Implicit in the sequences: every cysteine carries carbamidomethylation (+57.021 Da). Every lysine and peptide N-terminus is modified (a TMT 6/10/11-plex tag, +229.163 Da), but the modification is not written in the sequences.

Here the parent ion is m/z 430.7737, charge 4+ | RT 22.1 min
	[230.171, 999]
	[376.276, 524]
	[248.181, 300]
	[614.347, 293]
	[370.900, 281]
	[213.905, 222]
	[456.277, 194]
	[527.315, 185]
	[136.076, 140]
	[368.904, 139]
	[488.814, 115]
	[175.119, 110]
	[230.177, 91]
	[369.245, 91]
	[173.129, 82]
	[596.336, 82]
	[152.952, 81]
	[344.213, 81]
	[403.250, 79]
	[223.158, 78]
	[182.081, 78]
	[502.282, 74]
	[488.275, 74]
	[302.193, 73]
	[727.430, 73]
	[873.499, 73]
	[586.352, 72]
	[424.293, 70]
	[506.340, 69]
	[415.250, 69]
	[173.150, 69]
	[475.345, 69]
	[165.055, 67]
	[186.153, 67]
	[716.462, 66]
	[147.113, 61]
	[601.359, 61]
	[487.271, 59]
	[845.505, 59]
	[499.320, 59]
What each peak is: 376.276 y1 +K, 424.293 y3^2+ +NK, 488.814 y4^2+ +E, 873.499 b6, 456.277 b2-17, 527.315 b3-17, 614.347 b4-17, 727.430 b5-17, 845.505 a6, 230.171 intact tag
Interpretation: RSASLENKK
Confidence: 90%
Mods: only the fixed ones | Chemical formula: C66[13C]12H137N18[15N]3O21 | Error: +2.6 ppm | Bond coverage: 3 of 8 | Protein: Tight junction protein 1 (Tjp1, P39447) | Organism: Mus musculus | Order not shown by the fragments: R1-L5, N7-K8

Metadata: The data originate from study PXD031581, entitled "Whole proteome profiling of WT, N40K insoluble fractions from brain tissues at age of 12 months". Source species: Mus musculus. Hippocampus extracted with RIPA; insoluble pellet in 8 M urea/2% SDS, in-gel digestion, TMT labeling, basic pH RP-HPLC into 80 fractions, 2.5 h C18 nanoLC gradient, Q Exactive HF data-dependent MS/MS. Conditions of this sample: run type: fraction series; material: hippocampus; time: 12 months of age; extract: RIPA-insoluble fraction (8 M urea, 2% SDS); tmt mix: wild type and N40K transgenic; fraction: 15. The peptides result from digestion with trypsin. Setup: Q Exactive HF, HCD.